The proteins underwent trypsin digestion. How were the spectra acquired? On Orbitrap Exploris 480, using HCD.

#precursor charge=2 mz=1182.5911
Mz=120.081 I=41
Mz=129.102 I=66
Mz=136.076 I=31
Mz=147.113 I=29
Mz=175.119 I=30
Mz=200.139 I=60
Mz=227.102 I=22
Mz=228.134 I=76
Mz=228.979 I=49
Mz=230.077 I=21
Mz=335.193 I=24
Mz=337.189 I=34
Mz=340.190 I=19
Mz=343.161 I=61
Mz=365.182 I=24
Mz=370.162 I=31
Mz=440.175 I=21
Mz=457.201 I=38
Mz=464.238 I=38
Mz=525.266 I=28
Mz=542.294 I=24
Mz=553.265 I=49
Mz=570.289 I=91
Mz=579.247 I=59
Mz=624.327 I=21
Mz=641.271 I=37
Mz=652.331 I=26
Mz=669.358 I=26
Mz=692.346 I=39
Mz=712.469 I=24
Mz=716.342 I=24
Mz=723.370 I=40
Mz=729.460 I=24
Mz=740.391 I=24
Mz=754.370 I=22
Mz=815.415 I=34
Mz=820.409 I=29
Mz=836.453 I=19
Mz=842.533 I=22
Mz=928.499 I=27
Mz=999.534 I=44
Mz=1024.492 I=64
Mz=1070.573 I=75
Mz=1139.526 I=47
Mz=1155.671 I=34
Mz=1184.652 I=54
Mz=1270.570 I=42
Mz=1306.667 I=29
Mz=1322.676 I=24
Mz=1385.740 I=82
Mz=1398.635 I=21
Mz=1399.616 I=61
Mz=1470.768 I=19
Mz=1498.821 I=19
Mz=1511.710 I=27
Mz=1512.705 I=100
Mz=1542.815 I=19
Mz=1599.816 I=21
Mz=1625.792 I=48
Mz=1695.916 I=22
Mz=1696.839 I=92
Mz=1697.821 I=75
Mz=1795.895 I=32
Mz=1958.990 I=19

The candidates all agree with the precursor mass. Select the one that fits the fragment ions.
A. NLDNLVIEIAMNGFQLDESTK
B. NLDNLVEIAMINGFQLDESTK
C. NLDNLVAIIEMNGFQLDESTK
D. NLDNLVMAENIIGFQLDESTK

Answer: C

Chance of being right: 0.99
Ion assignments: imm F = 120.081 | y1-H2O = 129.102 | y1 = 147.113 | a2 = 200.139 | b2 = 228.134 | y3 = 335.193 | b3 = 343.161 | b4-NH3 = 440.175 | b4 = 457.201 | y4 = 464.238 | a5 = 542.294 | b5-NH3 = 553.265 | b5 = 570.289 | b6-NH3 = 652.331 | b6 = 669.358 | y6 = 692.346 | b7-NH3 = 723.370 | b7 = 740.391 | y7 = 820.409 | b8-NH3 = 836.453 | y9 = 1024.492 | b12-H2O = 1322.676 | y12 = 1398.635 | y13 = 1511.710